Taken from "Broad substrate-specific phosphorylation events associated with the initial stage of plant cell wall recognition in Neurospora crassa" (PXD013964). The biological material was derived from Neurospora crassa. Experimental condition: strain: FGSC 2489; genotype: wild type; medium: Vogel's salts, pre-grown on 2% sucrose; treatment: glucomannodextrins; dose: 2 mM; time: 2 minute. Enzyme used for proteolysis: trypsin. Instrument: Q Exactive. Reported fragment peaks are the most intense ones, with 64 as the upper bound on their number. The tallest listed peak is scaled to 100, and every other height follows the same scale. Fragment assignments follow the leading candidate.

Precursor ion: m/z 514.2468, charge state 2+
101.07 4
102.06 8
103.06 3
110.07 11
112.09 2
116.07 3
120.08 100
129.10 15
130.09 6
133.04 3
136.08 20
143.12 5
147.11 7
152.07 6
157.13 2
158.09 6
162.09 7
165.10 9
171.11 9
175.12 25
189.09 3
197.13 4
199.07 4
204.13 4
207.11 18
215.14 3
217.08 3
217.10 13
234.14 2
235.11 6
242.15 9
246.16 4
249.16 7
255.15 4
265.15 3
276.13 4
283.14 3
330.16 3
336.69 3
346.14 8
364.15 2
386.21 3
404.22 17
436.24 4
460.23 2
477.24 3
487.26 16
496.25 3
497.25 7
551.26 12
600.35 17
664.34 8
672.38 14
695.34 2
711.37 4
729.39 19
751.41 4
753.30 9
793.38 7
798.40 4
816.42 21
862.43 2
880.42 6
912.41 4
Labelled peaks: y1 = 175.12, y2 = 246.16, y4 = 404.22, y5 = 551.26, y5++ = 276.13, y6 = 664.34, y7 = 793.38, y8 = 880.42, b2 = 235.11, b3 = 364.15, b4 = 477.24, y1-NH3 = 158.09, y4-H2O = 386.21, y5-CH4SO = 487.26, y6-CH4SO = 600.35, y7-CH4SO = 729.39, y8-CH4SO = 816.42, b2-H2O = 217.10, b3-H2O = 346.14, a2 = 207.11, int SE-CO = 189.09, int SE-H2O = 199.07, int SE = 217.08, int SEL = 330.16, Imm-E = 102.06, Imm-R-NH3 = 112.09, Imm-F = 120.08
Possible identities:
  FSELM(ox)SAAR, almost certain, 99%
Modifications: oxidation on M5 | Formula: C43H70N12O15S | Precursor mass error: -1.3 ppm | Bonds covered: 7 of 8 | Protein match: ATP synthase subunit 5, mitochondrial (atp-5, Q9P602) | Measured neutral mass: 1026.479 Da | Residues the ladder does not order: S6-A7